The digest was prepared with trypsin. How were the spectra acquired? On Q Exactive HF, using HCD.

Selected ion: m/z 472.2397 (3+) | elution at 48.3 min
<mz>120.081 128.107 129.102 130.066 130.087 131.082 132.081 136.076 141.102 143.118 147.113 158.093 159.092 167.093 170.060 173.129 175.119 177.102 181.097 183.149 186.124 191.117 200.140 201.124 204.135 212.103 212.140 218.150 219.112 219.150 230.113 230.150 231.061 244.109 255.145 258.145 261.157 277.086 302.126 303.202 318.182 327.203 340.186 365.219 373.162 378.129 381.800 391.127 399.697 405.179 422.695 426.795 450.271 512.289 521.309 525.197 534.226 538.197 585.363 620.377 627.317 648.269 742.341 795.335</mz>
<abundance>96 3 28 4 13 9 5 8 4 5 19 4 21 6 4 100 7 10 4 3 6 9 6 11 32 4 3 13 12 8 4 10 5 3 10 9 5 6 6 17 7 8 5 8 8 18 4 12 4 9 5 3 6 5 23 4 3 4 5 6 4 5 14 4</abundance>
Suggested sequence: [+57.0215]-TVM[+15.9949]ENFVAFVGK
Confidence: 70%
Close rivals: none found
Fragment annotation:
mz,ion
120.081,imm(F)
129.102,y1-H2O
130.087,y1-NH3
131.082,a1
147.113,y1
186.124,y2-H2O
204.135,y2
230.150,a2
258.145,b2
261.157,y5²⁺
303.202,y3
318.182,FVA internal
391.127,M[+15.9949]EN internal
405.179,b3
450.271,y4
521.309,y5
534.226,b4
538.197,M[+15.9949]ENF internal
620.377,y6
648.269,b5
795.335,b6